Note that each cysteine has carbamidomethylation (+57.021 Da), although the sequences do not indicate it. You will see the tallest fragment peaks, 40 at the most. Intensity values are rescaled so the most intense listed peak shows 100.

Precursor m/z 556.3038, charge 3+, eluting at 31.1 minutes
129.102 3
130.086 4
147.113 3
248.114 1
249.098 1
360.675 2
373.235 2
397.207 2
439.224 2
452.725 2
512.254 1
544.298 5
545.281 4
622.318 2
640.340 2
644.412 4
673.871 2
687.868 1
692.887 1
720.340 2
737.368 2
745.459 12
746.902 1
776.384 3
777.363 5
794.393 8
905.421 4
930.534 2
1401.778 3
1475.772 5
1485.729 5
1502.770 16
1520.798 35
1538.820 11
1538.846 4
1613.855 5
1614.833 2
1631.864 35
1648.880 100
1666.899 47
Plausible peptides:
* QHRVSEGQTVRLEK | 99%
Chemical formula: C69H119N25O23
Precursor mass error: -0.9 ppm
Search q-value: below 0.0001
Fragment ions: 1666.899: prec | 1520.798: b13 | 745.459: y6 | 794.393: b7 | 777.363: b7-17 | 905.421: b8-17 | 130.086: y1-17 | 1538.846: y13 | 644.412: y5 | 1401.778: y12 | 147.113: y1 | 129.102: y1-18 | 776.384: b7-18 | 452.725: b8-18(2+) | 930.534: y8 | 720.340: b6-17 | 737.368: b6 | 373.235: y6(2+) | 360.675: b6-17(2+) | 687.868: b12-17(2+) | 692.887: y12-17(2+) | 512.254: b9(2+) | 248.114: b2-18 | 249.098: b2-17

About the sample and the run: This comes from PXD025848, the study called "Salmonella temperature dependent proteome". The analysed material came from Salmonella enterica subsp. enterica serovar Typhimurium str. 14028S. The digesting enzyme was trypsin. The measurements were made on Q Exactive.